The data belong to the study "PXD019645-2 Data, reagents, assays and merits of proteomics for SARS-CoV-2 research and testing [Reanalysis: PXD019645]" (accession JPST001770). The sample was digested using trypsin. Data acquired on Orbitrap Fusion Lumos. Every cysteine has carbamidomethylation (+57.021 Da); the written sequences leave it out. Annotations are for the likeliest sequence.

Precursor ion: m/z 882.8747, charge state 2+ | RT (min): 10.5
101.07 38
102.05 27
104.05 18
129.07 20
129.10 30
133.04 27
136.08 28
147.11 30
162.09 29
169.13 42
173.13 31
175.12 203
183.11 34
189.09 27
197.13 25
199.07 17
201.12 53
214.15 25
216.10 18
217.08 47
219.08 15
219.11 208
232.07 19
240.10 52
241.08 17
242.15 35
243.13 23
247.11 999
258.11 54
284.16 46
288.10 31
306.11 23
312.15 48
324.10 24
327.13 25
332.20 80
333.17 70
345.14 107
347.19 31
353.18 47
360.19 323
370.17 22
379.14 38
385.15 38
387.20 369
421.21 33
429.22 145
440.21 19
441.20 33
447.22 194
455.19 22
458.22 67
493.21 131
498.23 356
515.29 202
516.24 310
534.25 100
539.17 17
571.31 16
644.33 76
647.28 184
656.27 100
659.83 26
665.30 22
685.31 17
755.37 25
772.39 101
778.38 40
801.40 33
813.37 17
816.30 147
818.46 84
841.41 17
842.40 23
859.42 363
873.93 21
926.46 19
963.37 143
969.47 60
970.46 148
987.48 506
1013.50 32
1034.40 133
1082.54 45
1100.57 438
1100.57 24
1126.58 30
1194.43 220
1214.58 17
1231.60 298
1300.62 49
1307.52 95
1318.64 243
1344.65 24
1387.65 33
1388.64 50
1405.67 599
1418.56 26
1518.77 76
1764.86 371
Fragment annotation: Imm-Q (101.07), Imm-E (102.05), y1-H2O (129.10), Imm-C(cam) (133.04), Imm-Y (136.08), y1 (147.11), a2 (173.13), b2-H2O (183.11), b2 (201.12), b3-H2O (312.15), y3 (333.17), b4-H2O (440.21), b4-NH3 (441.20), b4 (458.22), y4 (493.21), b5 (571.31), y5 (656.27), y6 (816.30), y7 (963.37), y8 (1034.40), y9 (1194.43), y10 (1307.52), y11-NH3 (1418.56)
ID: ISEQLCAFCYCGEK
Certainty: strong, 90%
Monoisotopic mass: 1763.7317 Da; Precursor mass error: +1.8 ppm; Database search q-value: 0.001; Neutral mass: 1763.735 Da; Order taken from the database: I1-S2, E3-Q4, G12-E13